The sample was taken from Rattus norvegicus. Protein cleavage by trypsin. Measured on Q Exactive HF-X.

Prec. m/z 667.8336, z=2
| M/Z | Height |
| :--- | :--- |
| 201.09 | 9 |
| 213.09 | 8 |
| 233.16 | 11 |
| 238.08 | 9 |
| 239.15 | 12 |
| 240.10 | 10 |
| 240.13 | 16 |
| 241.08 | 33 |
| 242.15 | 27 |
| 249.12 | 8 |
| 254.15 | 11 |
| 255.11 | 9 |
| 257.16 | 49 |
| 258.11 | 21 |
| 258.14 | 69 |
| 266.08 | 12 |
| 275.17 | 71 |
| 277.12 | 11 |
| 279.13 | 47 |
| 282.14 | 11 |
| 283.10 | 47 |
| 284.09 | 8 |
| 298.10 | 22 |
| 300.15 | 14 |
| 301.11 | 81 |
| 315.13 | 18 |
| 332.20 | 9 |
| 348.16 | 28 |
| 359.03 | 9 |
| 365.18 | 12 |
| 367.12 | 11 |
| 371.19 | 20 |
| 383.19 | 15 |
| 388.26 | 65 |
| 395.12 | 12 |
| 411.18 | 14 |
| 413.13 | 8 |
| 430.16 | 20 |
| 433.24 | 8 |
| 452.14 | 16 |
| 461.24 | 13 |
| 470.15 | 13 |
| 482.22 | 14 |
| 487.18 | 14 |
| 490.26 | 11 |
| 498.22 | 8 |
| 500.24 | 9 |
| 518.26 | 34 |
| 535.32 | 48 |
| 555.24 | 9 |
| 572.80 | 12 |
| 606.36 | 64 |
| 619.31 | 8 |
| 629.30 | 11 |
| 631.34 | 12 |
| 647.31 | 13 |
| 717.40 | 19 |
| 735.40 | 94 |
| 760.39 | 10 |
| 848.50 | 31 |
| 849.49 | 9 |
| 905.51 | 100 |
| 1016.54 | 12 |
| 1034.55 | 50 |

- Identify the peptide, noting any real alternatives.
  #1 DGQEGIEAFIQK, near certain

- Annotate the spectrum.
  905.51 -> y8, 735.40 -> y6, 301.11 -> b3, 275.17 -> y2, 258.14 -> y2-NH3, 388.26 -> y3, 606.36 -> y5, 1034.55 -> y9, 257.16 -> y2-H2O, 535.32 -> y4, 283.10 -> b3-H2O, 848.50 -> y7, 242.15 -> int. IQ, 258.11 -> int. QE, 430.16 -> b4, 371.19 -> int. GIEA, 717.40 -> y6-H2O, 315.13 -> int. GQE, 487.18 -> b5, 461.24 -> int. IEAF, 470.15 -> b5-NH3, 572.80 -> y10-H2O²⁺, 1016.54 -> y9-H2O, 413.13 -> b4-NH3, 284.09 -> b3-NH3

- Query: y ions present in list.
  y2, y3, y4, y5, y6, y7, y8 and y9.